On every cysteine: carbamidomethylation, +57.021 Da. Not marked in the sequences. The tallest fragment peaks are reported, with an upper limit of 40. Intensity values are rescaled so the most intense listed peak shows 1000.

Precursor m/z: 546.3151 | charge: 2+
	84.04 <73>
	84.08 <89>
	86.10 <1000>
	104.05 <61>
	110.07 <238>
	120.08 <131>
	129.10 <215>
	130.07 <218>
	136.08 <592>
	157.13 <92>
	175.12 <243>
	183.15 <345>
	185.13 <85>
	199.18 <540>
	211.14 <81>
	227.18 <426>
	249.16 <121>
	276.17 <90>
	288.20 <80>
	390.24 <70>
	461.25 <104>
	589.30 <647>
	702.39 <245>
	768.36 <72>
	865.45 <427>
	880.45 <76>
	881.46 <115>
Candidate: LIYIGAGTAGR
Match probability: 99%
Modifications: none; Calculated mass: 1090.6135 Da
Interpreted peaks: 175.12 y1; 461.25 y5; 589.30 y7; 702.39 y8; 865.45 y9; 227.18 b2; 390.24 b3; 199.18 a2; 86.10 immonium L/I; 136.08 immonium Y

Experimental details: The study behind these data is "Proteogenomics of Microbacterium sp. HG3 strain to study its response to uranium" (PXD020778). Sample species: Microbacterium sp. Experimental condition: strain: HG3. Enzymatic digestion was performed using trypsin. Instrument: Q Exactive HF.